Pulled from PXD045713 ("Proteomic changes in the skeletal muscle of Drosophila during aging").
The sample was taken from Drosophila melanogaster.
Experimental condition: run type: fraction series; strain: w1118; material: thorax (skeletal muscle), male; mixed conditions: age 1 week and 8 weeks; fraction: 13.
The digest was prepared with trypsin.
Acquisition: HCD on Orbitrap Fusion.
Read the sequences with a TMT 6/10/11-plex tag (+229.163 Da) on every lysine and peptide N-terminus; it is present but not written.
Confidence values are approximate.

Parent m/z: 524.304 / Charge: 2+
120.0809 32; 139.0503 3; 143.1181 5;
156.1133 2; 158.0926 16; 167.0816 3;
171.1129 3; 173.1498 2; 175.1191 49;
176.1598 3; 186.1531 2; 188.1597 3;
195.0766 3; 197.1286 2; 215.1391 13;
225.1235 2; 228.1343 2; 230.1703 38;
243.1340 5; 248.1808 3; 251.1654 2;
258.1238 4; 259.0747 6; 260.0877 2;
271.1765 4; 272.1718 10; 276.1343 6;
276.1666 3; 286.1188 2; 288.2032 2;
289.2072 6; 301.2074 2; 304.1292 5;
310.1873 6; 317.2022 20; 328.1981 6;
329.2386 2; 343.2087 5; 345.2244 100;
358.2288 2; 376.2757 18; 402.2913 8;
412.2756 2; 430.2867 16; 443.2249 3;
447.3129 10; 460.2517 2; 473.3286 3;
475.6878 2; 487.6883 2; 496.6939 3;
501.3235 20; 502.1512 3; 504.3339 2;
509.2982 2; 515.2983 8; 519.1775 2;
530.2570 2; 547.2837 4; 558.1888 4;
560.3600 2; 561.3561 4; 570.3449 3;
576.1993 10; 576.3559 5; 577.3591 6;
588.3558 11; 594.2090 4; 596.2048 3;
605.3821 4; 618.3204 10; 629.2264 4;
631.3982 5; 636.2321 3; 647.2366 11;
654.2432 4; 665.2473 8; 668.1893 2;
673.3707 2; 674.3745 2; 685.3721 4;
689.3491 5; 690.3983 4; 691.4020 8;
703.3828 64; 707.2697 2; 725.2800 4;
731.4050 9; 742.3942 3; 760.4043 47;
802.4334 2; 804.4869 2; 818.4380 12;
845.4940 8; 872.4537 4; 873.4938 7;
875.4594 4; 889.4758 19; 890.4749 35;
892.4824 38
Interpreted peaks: 175.1191 [y1], 288.2032 [y2], 345.2244 [y3], 460.2517 [y4], 547.2837 [y5], 618.3204 [y6], 731.4050 [y7], 317.2022 [b1], 430.2867 [b2], 501.3235 [b3], 588.3558 [b4], 703.3828 [b5], 760.4043 [b6], 873.4938 [b7], 158.0926 [y1-17], 271.1765 [y2-17], 328.1981 [y3-17], 443.2249 [y4-17], 530.2570 [y5-17], 412.2756 [b2-18], 570.3449 [b4-18], 685.3721 [b5-18], 742.3942 [b6-18], 289.2072 [a1], 402.2913 [a2], 473.3286 [a3], 560.3600 [a4], 845.4940 [a7], 515.2983 [precursor-18(2+)], 143.1181 [internal-GL-28], 171.1129 [internal-GL], 260.0877 [internal-SDG], 230.1703 [cleaved tag]
Call: SIASDGLR
Conf.: almost certain, 99%
Modified residues: only the fixed ones | Elemental formula: C41[13C]4H79N12[15N]O15 | Theoretical neutral mass: 1046.5923 Da | Backbone bonds with an ion: 7 of 7 | Protein: High affinity cAMP-specific and IBMX-insensitive 3',5'-cyclic phosphodiesterase 8 (Pde8, Q6NNF2) | Location: 453-460